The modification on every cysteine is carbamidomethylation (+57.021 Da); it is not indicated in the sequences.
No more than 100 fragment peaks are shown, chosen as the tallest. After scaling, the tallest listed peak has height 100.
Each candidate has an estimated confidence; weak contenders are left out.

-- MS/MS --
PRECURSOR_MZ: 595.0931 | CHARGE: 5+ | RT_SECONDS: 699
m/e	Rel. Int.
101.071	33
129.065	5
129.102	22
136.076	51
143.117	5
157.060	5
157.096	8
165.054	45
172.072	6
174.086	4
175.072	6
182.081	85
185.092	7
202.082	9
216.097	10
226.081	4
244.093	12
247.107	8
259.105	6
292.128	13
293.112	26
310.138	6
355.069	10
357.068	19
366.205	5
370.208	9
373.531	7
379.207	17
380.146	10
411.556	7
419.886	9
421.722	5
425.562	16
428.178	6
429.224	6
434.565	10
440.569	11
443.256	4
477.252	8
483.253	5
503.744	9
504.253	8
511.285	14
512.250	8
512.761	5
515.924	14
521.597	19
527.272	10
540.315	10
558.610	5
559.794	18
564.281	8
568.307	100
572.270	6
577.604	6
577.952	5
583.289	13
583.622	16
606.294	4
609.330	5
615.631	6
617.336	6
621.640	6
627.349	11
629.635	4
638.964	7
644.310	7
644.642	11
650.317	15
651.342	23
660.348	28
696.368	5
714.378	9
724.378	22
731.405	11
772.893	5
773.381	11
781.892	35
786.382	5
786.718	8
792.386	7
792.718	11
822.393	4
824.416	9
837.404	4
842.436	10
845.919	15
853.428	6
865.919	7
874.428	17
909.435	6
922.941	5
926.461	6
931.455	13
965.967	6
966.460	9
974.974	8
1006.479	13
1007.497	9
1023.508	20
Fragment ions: {"182.08": "y1", "310.14": "y2", "926.46": "y9", "1023.51": "y10", "511.29": "b10^2", "568.31": "b11^2", "379.21": "b11^3", "411.56": "b12^3", "660.35": "b13^2", "440.57": "b13^3", "724.38": "b14^2", "483.25": "b14^3", "781.89": "b15^2", "521.60": "b15^3", "845.92": "b16^2", "564.28": "b16^3", "874.43": "b17^2", "583.29": "b17^3", "931.46": "b18^2", "974.97": "b19^2", "650.32": "b19^3", "773.38": "b23^3", "792.39": "b24^3", "292.13": "y2-H2O", "293.11": "y2-NH3", "380.15": "y3-NH3", "822.39": "y8-NH3", "909.44": "y9-NH3", "1006.48": "y10-NH3", "503.74": "y10-NH3^2", "559.79": "b11-NH3^2", "651.34": "b13-H2O^2", "772.89": "b15-H2O^2", "837.40": "b16-NH3^2", "865.92": "b17-NH3^2", "922.94": "b18-NH3^2", "965.97": "b19-H2O^2", "966.46": "b19-NH3^2", "157.06": "internal SS-H2O", "157.10": "internal PS-CO", "172.07": "internal GN", "174.09": "internal NS-CO", "175.07": "internal SS", "185.09": "internal PS", "202.08": "internal NS", "216.10": "internal SQ", "244.09": "internal QD", "259.11": "internal GNS", "370.21": "internal PSGK", "428.18": "internal PSQD", "540.32": "internal PSGKGI", "101.07": "immonium Q", "136.08": "immonium Y", "583.62": "b17^3 13C", "792.72": "b24^3 13C"}
Possible sequences:
1. KGGKAHRGTQNPSQDQGNSPSGKGISSQY (prob. 0.99)
Modifications: none | Chemical formula: C121H195N43O45 | Calculated monoisotopic mass: 2970.4292 Da | Error: -0.0 ppm | Bonds covered: 15 of 28 | From protein: Semenogelin-1 (SEMG1, P04279) | Protein positions: 131-159 | Neutral mass: 2970.429 Da | Residues whose order the peaks leave open: K1-Q10, S21-K23, I25-S27

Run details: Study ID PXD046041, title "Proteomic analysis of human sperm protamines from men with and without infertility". The biological material was derived from Homo sapiens. Experimental condition: material: sperm; extract: acid-extracted protamines, gel bands of protamine 1 and 2. Proteolysis was carried out with chymotrypsin. Measurements were performed with Orbitrap Fusion Lumos as the instrument.